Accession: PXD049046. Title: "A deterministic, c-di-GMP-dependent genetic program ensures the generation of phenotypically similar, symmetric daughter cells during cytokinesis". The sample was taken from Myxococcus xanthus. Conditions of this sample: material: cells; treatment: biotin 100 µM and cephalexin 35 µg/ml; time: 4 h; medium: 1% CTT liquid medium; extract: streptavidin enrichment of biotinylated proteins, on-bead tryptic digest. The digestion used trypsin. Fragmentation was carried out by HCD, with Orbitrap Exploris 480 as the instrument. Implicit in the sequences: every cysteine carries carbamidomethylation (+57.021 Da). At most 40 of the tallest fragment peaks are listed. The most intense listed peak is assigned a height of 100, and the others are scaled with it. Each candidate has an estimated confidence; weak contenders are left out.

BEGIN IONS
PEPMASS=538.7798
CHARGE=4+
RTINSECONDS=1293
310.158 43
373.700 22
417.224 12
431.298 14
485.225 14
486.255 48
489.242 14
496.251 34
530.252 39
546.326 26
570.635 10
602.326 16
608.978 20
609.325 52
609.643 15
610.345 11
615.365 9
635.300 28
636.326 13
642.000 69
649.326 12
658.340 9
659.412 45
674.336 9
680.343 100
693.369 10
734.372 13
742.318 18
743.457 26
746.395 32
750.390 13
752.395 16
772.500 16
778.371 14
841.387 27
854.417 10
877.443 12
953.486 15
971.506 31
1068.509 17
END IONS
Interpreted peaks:
* 496.251 = y4+
* 746.395 = y6+
* 373.700 = y6++
* 971.506 = y8+
* 486.255 = y8++
* 570.635 = y12+++
* 608.978 = y13+++
* 642.000 = y14+++
* 680.343 = y15+++
Best hit: LDVDREK[+226.0776]VPQHLTYGR (80%)
Observed mass: 2151.090 Da